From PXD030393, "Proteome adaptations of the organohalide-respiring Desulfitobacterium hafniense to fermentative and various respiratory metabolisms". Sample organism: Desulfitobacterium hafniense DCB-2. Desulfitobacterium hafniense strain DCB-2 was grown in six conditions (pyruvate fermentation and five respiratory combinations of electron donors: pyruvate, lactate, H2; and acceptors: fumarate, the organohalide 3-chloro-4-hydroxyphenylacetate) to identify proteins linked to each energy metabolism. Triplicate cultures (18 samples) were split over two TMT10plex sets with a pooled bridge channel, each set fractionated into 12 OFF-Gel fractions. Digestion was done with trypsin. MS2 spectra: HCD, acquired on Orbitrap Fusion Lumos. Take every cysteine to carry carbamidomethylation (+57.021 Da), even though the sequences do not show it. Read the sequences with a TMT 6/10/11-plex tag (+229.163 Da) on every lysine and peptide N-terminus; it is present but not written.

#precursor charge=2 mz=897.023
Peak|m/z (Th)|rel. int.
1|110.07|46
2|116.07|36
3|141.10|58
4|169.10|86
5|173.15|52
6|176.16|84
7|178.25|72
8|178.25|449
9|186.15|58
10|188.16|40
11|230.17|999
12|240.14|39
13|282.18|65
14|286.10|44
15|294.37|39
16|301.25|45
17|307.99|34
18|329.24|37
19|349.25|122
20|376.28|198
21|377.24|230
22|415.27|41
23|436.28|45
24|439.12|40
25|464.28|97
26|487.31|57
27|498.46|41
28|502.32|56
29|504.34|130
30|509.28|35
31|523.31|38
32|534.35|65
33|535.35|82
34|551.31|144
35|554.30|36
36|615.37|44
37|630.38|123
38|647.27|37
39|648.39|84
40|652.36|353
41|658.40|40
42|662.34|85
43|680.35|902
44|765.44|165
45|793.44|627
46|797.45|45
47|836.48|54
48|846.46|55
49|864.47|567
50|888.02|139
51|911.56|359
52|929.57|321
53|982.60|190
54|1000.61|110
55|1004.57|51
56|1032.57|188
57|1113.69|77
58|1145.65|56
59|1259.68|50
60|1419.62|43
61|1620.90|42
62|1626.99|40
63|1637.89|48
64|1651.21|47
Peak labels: none made
Plausible peptides: unknown